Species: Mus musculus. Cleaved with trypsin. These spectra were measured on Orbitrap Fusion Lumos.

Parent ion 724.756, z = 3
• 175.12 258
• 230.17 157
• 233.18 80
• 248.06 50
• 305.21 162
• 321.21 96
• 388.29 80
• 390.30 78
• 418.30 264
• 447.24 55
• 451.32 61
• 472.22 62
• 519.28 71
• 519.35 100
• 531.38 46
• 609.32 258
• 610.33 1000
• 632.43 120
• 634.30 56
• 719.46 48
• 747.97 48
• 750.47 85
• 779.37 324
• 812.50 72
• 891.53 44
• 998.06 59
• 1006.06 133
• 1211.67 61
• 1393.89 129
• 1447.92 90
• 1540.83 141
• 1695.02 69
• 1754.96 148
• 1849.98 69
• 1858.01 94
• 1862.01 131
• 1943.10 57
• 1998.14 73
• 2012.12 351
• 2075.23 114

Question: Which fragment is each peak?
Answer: y1 at 175.12; y6 at 779.37; y7 at 1211.67; y10 at 1540.83; y12 at 1754.96; b1 at 418.30; b2 at 519.35; b3 at 632.43; b4 at 719.46; b7 at 1393.89; b12 at 1998.14; a1 at 390.30; tag ion at 305.21

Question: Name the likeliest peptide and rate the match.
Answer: [+304.2071]-LTISELK[+304.2071]PTYQDR - 0.99